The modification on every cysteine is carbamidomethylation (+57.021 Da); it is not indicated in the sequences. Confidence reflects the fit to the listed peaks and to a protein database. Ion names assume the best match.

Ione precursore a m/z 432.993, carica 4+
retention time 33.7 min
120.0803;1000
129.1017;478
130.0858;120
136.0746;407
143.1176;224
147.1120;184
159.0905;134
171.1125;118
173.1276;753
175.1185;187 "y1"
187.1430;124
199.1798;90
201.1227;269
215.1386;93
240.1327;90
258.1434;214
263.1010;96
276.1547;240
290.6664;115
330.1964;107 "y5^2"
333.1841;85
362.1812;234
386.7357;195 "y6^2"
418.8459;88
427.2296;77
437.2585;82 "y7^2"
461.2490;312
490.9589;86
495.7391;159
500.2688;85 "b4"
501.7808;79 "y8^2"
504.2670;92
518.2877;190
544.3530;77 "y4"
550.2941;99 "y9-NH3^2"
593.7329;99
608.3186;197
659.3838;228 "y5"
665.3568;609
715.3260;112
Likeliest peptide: KIEELNETIDQLKR, 90%
Chemical formula: C74H129N21O26 | Calculated monoisotopic mass: 1727.9418 Da | Explained intensity: 14% | Bond coverage: 7 of 13 | Protein match: Non-muscle myosin heavy chain II (nmy-2, Q22869) | Protein's organism: Caenorhabditis elegans | Measured neutral mass: 1727.943 Da

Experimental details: Species of origin: Caenorhabditis elegans. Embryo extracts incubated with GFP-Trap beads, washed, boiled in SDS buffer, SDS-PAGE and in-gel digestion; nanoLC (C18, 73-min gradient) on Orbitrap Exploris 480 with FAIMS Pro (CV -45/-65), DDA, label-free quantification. Sample details: material: embryos; treatment: heat stress (26 °C); extract: GFP-Trap immunoprecipitation. Protease for the digest: trypsin. Instrument and fragmentation method: Orbitrap Exploris 480, HCD.